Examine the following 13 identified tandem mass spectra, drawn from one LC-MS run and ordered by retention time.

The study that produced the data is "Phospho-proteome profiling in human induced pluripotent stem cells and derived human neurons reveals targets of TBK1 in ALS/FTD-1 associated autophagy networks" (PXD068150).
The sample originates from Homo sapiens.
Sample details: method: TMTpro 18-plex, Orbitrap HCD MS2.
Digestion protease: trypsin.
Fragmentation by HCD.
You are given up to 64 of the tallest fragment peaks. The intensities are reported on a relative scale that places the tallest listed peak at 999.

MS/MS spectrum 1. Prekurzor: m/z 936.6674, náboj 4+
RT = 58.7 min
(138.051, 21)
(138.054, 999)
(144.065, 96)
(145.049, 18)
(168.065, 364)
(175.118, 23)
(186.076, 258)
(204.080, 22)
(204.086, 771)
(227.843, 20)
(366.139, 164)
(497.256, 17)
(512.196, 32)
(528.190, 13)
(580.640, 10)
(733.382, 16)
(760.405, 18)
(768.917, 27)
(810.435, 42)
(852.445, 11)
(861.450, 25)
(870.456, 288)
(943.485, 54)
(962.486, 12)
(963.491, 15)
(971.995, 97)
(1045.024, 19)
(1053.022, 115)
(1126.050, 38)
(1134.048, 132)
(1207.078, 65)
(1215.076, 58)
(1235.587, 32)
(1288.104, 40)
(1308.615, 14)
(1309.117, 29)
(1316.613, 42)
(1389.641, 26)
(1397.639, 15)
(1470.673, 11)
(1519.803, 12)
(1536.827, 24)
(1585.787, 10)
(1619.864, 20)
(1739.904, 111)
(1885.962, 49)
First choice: [TMTpro]-GNVTQHVQGHR plus an N-glycan near 2206 Da; its composition is open, taking the precursor as the M+1 isotope peak
Estimated confidence: fairly high
Other possibilities: none in contention
Assigned peaks: oxonium HexNAc fragment = 138.054 | oxonium HexNAc = 204.086 | oxonium HexNAc-2H2O = 168.065 | Y1++ = 870.456 | oxonium HexNAc-H2O = 186.076 | oxonium HexHexNAc = 366.139 | Y4++ = 1134.048 | Y3++ = 1053.022 | Y1 = 1739.904 | Y2++ = 971.995 | oxonium HexNAc fragment = 144.065 | Y5++ = 1215.076 | Y1+Fuc++ = 943.485 | Y1+Fuc = 1885.962 | oxonium HexHexNAcFuc = 512.196 | Y0++ = 768.917 | y7 = 861.450 | Y0 = 1536.827 | y1 = 175.118 | Y2+Fuc++ = 1045.024 | y4 = 497.256 | y6 = 733.382 | oxonium Hex2HexNAc = 528.190 | y8 = 962.486 | Y1+++ = 580.640

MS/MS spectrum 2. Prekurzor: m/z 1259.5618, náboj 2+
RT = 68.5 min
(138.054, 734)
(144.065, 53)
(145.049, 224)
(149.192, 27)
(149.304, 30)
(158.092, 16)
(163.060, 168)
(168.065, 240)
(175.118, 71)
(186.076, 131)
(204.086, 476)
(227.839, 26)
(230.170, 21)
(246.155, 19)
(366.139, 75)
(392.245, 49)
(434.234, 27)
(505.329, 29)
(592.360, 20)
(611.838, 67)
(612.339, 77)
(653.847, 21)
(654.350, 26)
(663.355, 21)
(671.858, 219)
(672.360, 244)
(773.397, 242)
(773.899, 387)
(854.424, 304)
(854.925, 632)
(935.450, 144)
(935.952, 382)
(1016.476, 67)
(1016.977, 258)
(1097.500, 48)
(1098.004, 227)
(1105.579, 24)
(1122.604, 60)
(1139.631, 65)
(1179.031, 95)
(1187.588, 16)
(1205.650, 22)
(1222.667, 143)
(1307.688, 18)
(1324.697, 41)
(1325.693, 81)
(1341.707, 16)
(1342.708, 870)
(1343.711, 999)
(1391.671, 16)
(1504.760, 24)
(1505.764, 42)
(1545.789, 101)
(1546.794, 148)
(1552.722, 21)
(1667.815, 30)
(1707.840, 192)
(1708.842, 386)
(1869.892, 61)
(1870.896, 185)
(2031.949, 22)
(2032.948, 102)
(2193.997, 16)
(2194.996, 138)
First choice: [TMTpro]-SLSN[Glycan:HexNAc2Hex6]STAR
Estimated confidence: fairly high
Other possibilities: none in contention
Matched intensity: 66%
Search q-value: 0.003
Assigned peaks: Y1 isotope = 1343.711 | Y1 = 1342.708 | oxonium HexNAc fragment = 138.054 | oxonium HexNAc = 204.086 | Y2++ isotope = 773.899 | Y3 isotope = 1708.842 | Y3++ = 854.424 | Y1++ isotope = 672.360 | Y2++ = 773.397 | oxonium HexNAc-2H2O = 168.065 | Y1++ = 671.858 | Y3 = 1707.840 | Y2 isotope = 1546.794 | Y4++ = 935.450 | oxonium HexNAc-H2O = 186.076 | Y2 = 1545.789 | oxonium HexHexNAc = 366.139 | y1 = 175.118 | Y5++ = 1016.476 | Y0 = 1139.631 | Y4 = 1869.892 | oxonium HexNAc fragment = 144.065 | b1 = 392.245 | b2 = 505.329 | y4 = 434.234 | Y5 = 2031.949 | b3 = 592.360 | y2 = 246.155 | y1-NH3 = 158.092

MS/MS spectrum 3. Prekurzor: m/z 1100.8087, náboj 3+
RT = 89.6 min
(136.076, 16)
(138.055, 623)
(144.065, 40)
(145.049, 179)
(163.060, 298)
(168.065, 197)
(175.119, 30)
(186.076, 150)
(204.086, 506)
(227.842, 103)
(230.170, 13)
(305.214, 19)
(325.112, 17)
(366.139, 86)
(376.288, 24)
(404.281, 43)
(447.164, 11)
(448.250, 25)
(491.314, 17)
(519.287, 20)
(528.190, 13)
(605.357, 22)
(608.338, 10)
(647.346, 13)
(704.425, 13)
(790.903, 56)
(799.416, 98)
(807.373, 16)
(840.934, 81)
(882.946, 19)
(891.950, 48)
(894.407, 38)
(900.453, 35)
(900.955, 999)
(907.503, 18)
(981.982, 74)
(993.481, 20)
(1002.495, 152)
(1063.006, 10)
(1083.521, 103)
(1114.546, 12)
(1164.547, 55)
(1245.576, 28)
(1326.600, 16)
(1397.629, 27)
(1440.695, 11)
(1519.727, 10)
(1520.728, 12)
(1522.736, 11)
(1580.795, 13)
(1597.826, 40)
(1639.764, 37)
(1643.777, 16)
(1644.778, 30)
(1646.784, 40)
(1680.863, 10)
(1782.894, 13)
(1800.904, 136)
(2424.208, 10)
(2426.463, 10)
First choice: [TMTpro]-VSN[Glycan:HexNAc2Hex8]VSC[Carbamidomethyl]QASVSR
Estimated confidence: fairly high
Other possibilities: none in contention
Matched intensity: 74%
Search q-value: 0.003
Assigned peaks: Y1++ = 900.955 | oxonium HexNAc fragment = 138.055 | oxonium HexNAc = 204.086 | oxonium HexNAc-2H2O = 168.065 | Y2++ = 1002.495 | oxonium HexNAc-H2O = 186.076 | Y1 = 1800.904 | Y3++ = 1083.521 | Y0++ = 799.416 | oxonium HexHexNAc = 366.139 | Y4++ = 1164.547 | b1 = 404.281 | oxonium HexNAc fragment = 144.065 | Y0 = 1597.826 | y8 = 894.407 | y1 = 175.119 | Y5++ = 1245.576 | y4 = 448.250 | a1 = 376.288 | b3 = 605.357 | y9 = 993.481 | y5 = 519.287 | tag ion = 305.214 | b2 = 491.314 | y7 = 807.373 | oxonium Hex2HexNAc = 528.190 | b4 = 704.425 | y6 = 647.346 | int. SC[Carbamidomethyl]QA = 447.164

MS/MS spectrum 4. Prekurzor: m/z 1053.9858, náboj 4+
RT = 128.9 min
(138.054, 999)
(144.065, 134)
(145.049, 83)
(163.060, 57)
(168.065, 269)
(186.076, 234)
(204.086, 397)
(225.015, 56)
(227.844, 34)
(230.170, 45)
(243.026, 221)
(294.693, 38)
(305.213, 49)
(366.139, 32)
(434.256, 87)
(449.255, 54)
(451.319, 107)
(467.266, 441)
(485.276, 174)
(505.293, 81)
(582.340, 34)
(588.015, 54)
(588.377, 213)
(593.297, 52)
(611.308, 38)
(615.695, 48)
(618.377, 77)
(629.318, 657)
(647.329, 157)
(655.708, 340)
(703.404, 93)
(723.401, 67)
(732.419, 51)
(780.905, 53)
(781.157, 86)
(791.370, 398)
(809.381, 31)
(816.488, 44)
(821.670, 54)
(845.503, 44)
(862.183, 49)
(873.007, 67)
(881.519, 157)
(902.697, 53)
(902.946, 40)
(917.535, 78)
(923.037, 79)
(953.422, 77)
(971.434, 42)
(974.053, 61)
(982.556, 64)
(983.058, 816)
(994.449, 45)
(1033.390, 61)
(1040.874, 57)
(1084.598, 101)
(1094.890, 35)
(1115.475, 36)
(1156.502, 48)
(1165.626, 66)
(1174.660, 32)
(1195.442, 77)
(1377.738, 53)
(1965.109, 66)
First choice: [TMTpro]-EAINITLDHK[TMTpro], glycosylated (about 2450 Da of glycan, composition uncertain), taking the precursor as the M+1 isotope peak
Estimated confidence: fairly high
Other possibilities: none in contention
Assigned peaks: oxonium HexNAc fragment = 138.054 | Y1++ = 983.058 | oxonium HexNAc = 204.086 | Y1+++ = 655.708 | oxonium HexNAc-2H2O = 168.065 | oxonium HexNAc-H2O = 186.076 | y2 = 588.377 | Y0++ = 881.519 | oxonium HexNAc fragment = 144.065 | y1 = 451.319 | Y2++ = 1084.598 | y3 = 703.404 | b1 = 434.256 | b2 = 505.293 | y5 = 917.535 | b3 = 618.377 | Y2+++ = 723.401 | Y1 = 1965.109 | Y3++ = 1165.626 | Y0+++ = 588.015 | b4 = 732.419 | tag ion = 305.213 | y4 = 816.488 | b5 = 845.503 | y2++ = 294.693 | b8 = 1174.660 | oxonium HexHexNAc = 366.139

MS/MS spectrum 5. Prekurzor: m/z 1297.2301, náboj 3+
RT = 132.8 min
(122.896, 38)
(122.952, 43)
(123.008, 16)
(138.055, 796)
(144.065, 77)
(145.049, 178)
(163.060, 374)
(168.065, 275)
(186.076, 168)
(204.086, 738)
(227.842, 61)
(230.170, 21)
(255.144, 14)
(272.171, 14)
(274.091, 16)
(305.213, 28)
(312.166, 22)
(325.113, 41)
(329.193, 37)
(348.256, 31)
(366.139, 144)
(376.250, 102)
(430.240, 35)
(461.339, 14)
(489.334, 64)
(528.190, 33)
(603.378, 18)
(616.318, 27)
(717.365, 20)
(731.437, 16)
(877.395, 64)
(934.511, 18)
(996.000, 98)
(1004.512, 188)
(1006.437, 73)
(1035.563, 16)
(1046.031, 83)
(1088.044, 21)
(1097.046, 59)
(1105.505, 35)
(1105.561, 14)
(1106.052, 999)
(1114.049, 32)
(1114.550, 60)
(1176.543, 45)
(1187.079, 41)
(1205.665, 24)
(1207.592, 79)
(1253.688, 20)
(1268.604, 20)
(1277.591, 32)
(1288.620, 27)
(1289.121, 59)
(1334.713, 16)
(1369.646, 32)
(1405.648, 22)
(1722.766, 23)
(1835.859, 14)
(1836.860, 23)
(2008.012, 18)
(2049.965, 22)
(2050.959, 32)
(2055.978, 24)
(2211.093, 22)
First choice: [TMTpro]-AINQTAVEC[Carbamidomethyl]TWTGPR with an N-glycan of about 1882 Da, composition not settled
Estimated confidence: fairly high
Other possibilities: none in contention
Assigned peaks: Y1++ = 1106.052 | oxonium HexNAc fragment = 138.055 | oxonium HexNAc = 204.086 | oxonium HexNAc-2H2O = 168.065 | Y0++ = 1004.512 | oxonium HexNAc-H2O = 186.076 | oxonium HexHexNAc = 366.139 | b1 = 376.250 | Y2++ = 1207.592 | oxonium HexNAc fragment = 144.065 | y8 = 1006.437 | y7 = 877.395 | b2 = 489.334 | Y3++ isotope = 1289.121 | y10 = 1176.543 | y3 = 329.193 | y4 = 430.240 | y9 = 1105.505 | oxonium Hex2HexNAc = 528.190 | y11 = 1277.591 | Y4++ = 1369.646 | a1 = 348.256 | tag ion = 305.213 | Y3++ = 1288.620 | y5 = 616.318 | Y1 = 2211.093 | y3-NH3 = 312.166 | y12 = 1405.648 | y6 = 717.365 | b3 = 603.378 | Y0 = 2008.012 | oxonium NeuAc-H2O = 274.091 | b4 = 731.437 | a2 = 461.339 | y2-NH3 = 255.144 | y2 = 272.171

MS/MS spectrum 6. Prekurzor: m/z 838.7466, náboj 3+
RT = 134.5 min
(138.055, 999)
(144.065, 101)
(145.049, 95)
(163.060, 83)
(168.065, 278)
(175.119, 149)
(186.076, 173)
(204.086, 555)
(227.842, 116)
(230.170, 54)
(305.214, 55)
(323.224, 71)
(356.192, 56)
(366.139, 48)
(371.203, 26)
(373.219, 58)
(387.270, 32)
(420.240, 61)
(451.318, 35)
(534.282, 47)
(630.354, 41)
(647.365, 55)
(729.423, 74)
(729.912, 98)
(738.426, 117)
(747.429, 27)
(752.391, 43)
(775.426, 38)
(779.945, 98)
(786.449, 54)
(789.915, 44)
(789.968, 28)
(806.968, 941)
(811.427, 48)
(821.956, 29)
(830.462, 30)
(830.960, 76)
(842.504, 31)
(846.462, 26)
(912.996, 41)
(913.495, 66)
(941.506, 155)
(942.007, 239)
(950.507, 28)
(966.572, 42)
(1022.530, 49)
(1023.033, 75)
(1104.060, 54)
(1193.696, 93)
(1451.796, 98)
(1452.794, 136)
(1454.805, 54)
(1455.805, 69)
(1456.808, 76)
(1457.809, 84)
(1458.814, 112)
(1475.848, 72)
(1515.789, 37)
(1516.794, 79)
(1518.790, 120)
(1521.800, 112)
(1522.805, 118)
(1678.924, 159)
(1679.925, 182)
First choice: [TMTpro]-N[Glycan:HexNAc2Hex3Fuc1]NTIVNELVR
Estimated confidence: fairly high
Other possibilities: none in contention
Matched intensity: 51%
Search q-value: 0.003
Assigned peaks: oxonium HexNAc fragment = 138.055 | oxonium HexNAc = 204.086 | oxonium HexNAc-2H2O = 168.065 | Y2++ isotope = 942.007 | Y1 isotope = 1679.925 | oxonium HexNAc-H2O = 186.076 | Y1 = 1678.924 | Y2++ = 941.506 | y1 = 175.119 | Y0++ = 738.426 | oxonium HexNAc fragment = 144.065 | Y3++ isotope = 1023.033 | y6 = 729.423 | Y0 = 1475.848 | Y1+Fuc++ isotope = 913.495 | tag ion = 305.214 | Y3++ = 1022.530 | oxonium HexHexNAc = 366.139 | y5 = 630.354 | Y1+Fuc++ = 912.996 | y3 = 387.270 | y7 = 842.504 | b4 = 747.429

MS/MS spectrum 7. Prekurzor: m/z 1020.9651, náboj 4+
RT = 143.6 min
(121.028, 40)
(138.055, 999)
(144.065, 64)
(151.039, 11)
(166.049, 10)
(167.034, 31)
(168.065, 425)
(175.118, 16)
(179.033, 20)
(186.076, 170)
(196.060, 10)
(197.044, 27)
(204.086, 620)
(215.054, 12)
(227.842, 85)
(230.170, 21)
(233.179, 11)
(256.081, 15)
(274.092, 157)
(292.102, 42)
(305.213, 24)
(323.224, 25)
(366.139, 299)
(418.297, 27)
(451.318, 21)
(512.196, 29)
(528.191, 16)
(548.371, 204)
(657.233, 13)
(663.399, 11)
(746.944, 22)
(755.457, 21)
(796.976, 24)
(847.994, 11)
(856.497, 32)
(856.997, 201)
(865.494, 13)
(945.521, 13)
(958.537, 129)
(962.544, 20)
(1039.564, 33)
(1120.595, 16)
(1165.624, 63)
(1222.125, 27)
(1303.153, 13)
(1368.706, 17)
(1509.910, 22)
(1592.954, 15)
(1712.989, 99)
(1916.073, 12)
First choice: [TMTpro]-LNLTTDPK[TMTpro] plus an N-glycan near 2571 Da; its composition is open
Estimated confidence: fairly high
Other possibilities: none in contention
Assigned peaks: oxonium HexNAc fragment = 138.055 | oxonium HexNAc = 204.086 | oxonium HexNAc-2H2O = 168.065 | oxonium HexHexNAc = 366.139 | y2 = 548.371 | Y1++ = 856.997 | oxonium HexNAc-H2O = 186.076 | oxonium NeuAc-H2O = 274.092 | Y2++ = 958.537 | Y1 = 1712.989 | oxonium HexNAc fragment = 144.065 | oxonium NeuAc = 292.102 | Y3++ = 1039.564 | oxonium HexHexNAcFuc = 512.196 | b1 = 418.297 | tag ion = 305.213 | Y0 = 1509.910 | y1 = 451.318 | Y0++ = 755.457 | b6 = 962.544 | oxonium Hex2HexNAc = 528.191 | Y4++ = 1120.595 | y5 = 865.494 | b6-NH3 = 945.521 | oxonium HexHexNAcNeuAc = 657.233 | Y2 = 1916.073 | y3 = 663.399

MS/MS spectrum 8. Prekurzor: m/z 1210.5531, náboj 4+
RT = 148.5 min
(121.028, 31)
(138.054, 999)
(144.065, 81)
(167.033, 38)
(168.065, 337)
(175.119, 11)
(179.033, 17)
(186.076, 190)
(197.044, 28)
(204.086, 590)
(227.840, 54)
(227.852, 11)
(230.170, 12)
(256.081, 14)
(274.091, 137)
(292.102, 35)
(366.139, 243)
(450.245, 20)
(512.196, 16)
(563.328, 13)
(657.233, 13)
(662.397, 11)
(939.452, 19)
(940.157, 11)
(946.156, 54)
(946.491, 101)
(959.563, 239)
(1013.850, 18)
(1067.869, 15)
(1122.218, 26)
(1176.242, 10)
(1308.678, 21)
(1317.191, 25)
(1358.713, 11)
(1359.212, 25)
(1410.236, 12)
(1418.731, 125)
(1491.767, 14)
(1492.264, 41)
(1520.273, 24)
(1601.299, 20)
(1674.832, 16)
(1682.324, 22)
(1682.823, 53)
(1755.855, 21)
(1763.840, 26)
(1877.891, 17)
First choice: [TMTpro]-SSC[Carbamidomethyl]GK[TMTpro]ENTSDPSLVIAFGR, glycosylated (about 2206 Da of glycan, composition uncertain)
Estimated confidence: fairly high
Other possibilities: none in contention
Assigned peaks: oxonium HexNAc fragment = 138.054 | oxonium HexNAc = 204.086 | oxonium HexNAc-2H2O = 168.065 | oxonium HexHexNAc = 366.139 | y9 = 959.563 | oxonium HexNAc-H2O = 186.076 | oxonium NeuAc-H2O = 274.091 | Y1++ = 1418.731 | Y1+++ isotope = 946.491 | oxonium HexNAc fragment = 144.065 | Y1+++ = 946.156 | Y4++ isotope = 1682.823 | Y1+Fuc++ isotope = 1492.264 | oxonium NeuAc = 292.102 | Y0++ = 1317.191 | Y2++ = 1520.273 | Y4++ = 1682.324 | y4 = 450.245 | Y3++ = 1601.299 | Y2+++ = 1013.850 | b10 = 1674.832 | oxonium HexHexNAcFuc = 512.196 | Y3+++ = 1067.869 | Y1+Fuc++ = 1491.767 | oxonium HexHexNAcNeuAc = 657.233 | y5 = 563.328 | y13-H2O = 1358.713 | y6 = 662.397 | y1 = 175.119

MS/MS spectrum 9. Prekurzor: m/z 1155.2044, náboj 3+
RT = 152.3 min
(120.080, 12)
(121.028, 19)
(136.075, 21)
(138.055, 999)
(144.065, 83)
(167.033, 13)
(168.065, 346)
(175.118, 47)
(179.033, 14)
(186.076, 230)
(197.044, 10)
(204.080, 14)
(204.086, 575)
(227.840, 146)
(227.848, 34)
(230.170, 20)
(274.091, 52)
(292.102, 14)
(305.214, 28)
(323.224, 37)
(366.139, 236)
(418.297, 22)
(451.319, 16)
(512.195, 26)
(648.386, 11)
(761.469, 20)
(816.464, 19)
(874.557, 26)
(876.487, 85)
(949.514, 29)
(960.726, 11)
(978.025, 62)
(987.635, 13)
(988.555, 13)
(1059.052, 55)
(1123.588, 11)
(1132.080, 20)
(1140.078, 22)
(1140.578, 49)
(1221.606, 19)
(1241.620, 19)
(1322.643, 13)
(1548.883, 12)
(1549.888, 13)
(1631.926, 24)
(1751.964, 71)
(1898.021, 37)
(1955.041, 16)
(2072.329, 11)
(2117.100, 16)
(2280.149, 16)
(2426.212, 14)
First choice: [TMTpro]-IETILLNGTDR carrying about 1915 Da of N-glycan of unsettled composition
Estimated confidence: fairly high
Other possibilities: none in contention
Assigned peaks: oxonium HexNAc fragment = 138.055 | oxonium HexNAc = 204.086 | oxonium HexNAc-2H2O = 168.065 | oxonium HexHexNAc = 366.139 | oxonium HexNAc-H2O = 186.076 | Y1++ = 876.487 | oxonium HexNAc fragment = 144.065 | Y1 = 1751.964 | Y2++ = 978.025 | Y3++ = 1059.052 | Y4++ isotope = 1140.578 | y1 = 175.118 | Y1+Fuc = 1898.021 | Y1+Fuc++ = 949.514 | tag ion = 305.214 | oxonium HexHexNAcFuc = 512.195 | b5 = 874.557 | b1 = 418.297 | Y4++ = 1140.078 | b4 = 761.469 | Y3 = 2117.100 | Y2 = 1955.041 | Y0 isotope = 1549.888 | b6 = 987.635 | Y0 = 1548.883 | b3 = 648.386

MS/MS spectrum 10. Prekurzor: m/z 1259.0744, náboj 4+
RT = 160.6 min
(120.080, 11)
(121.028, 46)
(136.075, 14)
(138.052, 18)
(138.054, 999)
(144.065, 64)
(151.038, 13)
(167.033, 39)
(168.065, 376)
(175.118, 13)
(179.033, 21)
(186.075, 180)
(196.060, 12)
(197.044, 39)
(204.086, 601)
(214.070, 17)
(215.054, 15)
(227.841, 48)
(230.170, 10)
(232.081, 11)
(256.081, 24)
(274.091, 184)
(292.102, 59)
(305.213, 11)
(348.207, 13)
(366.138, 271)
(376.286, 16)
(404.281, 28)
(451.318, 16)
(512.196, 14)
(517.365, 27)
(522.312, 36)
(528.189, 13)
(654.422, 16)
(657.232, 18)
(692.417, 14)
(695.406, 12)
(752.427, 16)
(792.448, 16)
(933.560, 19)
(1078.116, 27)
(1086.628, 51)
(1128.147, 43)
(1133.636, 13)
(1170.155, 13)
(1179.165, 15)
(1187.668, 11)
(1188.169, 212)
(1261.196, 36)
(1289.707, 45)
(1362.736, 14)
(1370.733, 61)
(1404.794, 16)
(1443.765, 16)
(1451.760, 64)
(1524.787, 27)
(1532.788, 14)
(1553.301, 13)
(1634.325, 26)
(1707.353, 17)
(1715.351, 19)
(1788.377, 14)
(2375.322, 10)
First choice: [TMTpro]-VLHNGTLAELQGLPHIR, glycosylated (about 2861 Da of glycan, composition uncertain)
Estimated confidence: fairly high
Other possibilities: none in contention
Assigned peaks: oxonium HexNAc fragment = 138.054 | oxonium HexNAc = 204.086 | oxonium HexNAc-2H2O = 168.065 | oxonium HexHexNAc = 366.138 | Y1++ = 1188.169 | oxonium NeuAc-H2O = 274.091 | oxonium HexNAc-H2O = 186.075 | Y4++ = 1451.760 | oxonium HexNAc fragment = 144.065 | Y3++ = 1370.733 | oxonium NeuAc = 292.102 | Y0++ = 1086.628 | Y2++ = 1289.707 | y4 = 522.312 | b1 = 404.281 | b2 = 517.365 | y8 = 933.560 | oxonium HexHexNAcNeuAc = 657.232 | b3 = 654.422 | a1 = 376.286 | y13 = 1404.794 | Y1+++ = 792.448 | Y5++ = 1532.788 | y6 = 692.417 | y10 = 1133.636 | oxonium Hex2HexNAc = 528.189 | y1 = 175.118 | tag ion = 305.213 | Y1 = 2375.322

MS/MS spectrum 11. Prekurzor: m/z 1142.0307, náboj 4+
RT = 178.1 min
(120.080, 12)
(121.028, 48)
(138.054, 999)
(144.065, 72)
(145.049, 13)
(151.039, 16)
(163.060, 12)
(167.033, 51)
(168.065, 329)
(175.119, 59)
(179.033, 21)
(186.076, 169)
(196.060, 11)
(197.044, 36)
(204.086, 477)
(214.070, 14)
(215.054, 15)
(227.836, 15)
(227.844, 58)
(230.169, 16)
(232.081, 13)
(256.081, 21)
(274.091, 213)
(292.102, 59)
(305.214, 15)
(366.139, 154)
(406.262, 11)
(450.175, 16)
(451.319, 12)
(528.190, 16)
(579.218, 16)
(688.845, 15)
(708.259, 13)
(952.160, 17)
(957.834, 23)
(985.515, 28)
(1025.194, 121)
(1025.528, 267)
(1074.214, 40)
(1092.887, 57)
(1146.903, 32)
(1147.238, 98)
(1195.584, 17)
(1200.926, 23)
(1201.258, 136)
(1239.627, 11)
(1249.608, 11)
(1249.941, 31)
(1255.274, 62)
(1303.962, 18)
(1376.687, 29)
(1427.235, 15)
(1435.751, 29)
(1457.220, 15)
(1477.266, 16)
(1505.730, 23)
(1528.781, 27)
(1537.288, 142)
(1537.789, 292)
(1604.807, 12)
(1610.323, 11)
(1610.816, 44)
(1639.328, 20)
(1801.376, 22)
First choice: [TMTpro]-TN[Glycan:HexNAc3Hex4Fuc1NeuAc1]STFVQALVEHVK[TMTpro]EEC[Carbamidomethyl]DR
Estimated confidence: fairly high
Other possibilities: none in contention
Matched intensity: 81%
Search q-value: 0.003
Assigned peaks: oxonium HexNAc fragment = 138.054 | oxonium HexNAc = 204.086 | oxonium HexNAc-2H2O = 168.065 | Y1++ isotope = 1537.789 | Y1+++ isotope = 1025.528 | oxonium NeuAc-H2O = 274.091 | oxonium HexNAc-H2O = 186.076 | oxonium HexHexNAc = 366.139 | Y1++ = 1537.288 | Y1+++ = 1025.194 | Y3+++ isotope = 1147.238 | oxonium HexNAc fragment = 144.065 | y1 = 175.119 | oxonium NeuAc = 292.102 | Y2+++ = 1092.887 | Y3+++ = 1146.903 | Y0++ = 1435.751 | y8 = 1376.687 | y9 = 1505.730 | Y4+++ = 1200.926 | y4 = 579.218 | oxonium Hex2HexNAc = 528.190 | y3 = 450.175 | y8++ = 688.845 | tag ion = 305.214 | y5 = 708.259 | Imm-F = 120.080 | y10 = 1604.807 | Y1+Fuc++ = 1610.323 | b1 = 406.262 | y7 = 1239.627

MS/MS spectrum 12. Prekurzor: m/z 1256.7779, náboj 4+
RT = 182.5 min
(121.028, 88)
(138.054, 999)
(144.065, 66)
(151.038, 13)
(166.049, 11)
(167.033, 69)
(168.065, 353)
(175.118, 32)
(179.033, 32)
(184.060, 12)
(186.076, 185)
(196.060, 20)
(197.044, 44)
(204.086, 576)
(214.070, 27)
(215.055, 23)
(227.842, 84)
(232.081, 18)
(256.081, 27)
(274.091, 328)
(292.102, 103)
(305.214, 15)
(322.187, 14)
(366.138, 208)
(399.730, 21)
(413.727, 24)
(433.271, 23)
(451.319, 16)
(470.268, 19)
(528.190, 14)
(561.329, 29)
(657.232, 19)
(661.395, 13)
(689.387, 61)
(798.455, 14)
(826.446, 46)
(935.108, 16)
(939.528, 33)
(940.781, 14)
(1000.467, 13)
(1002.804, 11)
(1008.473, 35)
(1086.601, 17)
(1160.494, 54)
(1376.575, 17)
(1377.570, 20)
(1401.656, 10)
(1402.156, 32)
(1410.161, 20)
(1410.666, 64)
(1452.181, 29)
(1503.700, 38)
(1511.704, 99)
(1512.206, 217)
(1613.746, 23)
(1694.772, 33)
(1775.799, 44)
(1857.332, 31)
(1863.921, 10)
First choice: [TMTpro]-QQQHLFGSNVTDC[Carbamidomethyl]SGNFC[Carbamidomethyl]LFR with an N-glycan of composition HexNAc4Hex5NeuAc2 (+2204.772 Da) (unlocalised)
Estimated confidence: fairly high
Other possibilities: none in contention
Assigned peaks: oxonium HexNAc fragment = 138.054 | oxonium HexNAc = 204.086 | oxonium HexNAc-2H2O = 168.065 | oxonium NeuAc-H2O = 274.091 | Y1++ isotope = 1512.206 | oxonium HexHexNAc = 366.138 | oxonium HexNAc-H2O = 186.076 | oxonium NeuAc = 292.102 | Y1++ = 1511.704 | oxonium HexNAc fragment = 144.065 | Y0++ isotope = 1410.666 | b3 = 689.387 | y9 = 1160.494 | b4 = 826.446 | b5 = 939.528 | y1 = 175.118 | b2 = 561.329 | b4++ = 413.727 | b1 = 433.271 | y11 isotope = 1377.570 | Y0++ = 1410.161 | b5++ = 470.268 | oxonium HexHexNAcNeuAc = 657.232 | y11 = 1376.575 | b6 = 1086.601 | tag ion = 305.214 | a4 = 798.455 | oxonium Hex2HexNAc = 528.190 | y2 = 322.187 | y8 = 1000.467 | a3 = 661.395

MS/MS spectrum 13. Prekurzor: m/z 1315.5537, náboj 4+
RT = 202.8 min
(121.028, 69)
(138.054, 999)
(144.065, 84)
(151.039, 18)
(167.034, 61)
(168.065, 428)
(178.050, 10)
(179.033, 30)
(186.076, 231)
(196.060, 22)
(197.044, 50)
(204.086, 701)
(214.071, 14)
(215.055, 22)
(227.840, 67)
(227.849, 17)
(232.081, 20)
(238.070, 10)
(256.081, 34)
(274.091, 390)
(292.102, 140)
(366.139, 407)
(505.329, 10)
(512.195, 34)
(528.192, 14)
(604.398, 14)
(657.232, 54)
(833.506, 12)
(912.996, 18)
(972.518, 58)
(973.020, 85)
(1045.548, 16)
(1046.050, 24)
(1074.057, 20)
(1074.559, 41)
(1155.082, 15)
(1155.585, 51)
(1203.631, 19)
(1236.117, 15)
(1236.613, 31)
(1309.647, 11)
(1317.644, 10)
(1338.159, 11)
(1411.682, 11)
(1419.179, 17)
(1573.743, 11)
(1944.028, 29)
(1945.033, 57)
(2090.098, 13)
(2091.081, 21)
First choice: [TMTpro]-SLVTQYLNATGNR carrying about 3518 Da of N-glycan of unsettled composition
Estimated confidence: fairly high
Other possibilities: none in contention
Assigned peaks: oxonium HexNAc fragment = 138.054 | oxonium HexNAc = 204.086 | oxonium HexNAc-2H2O = 168.065 | oxonium HexHexNAc = 366.139 | oxonium NeuAc-H2O = 274.091 | oxonium HexNAc-H2O = 186.076 | oxonium NeuAc = 292.102 | Y1++ isotope = 973.020 | oxonium HexNAc fragment = 144.065 | Y1++ = 972.518 | Y1 isotope = 1945.033 | oxonium HexHexNAcNeuAc = 657.232 | Y2++ isotope = 1074.559 | oxonium HexHexNAcFuc = 512.195 | y11 = 1236.613 | Y1 = 1944.028 | Y1+Fuc++ isotope = 1046.050 | Y2++ = 1074.057 | Y1+Fuc++ = 1045.548 | Y3++ = 1155.082 | Y4++ = 1236.117 | b3 = 604.398 | oxonium Hex2HexNAc = 528.192 | Y1+Fuc = 2090.098 | b5 = 833.506 | b2 = 505.329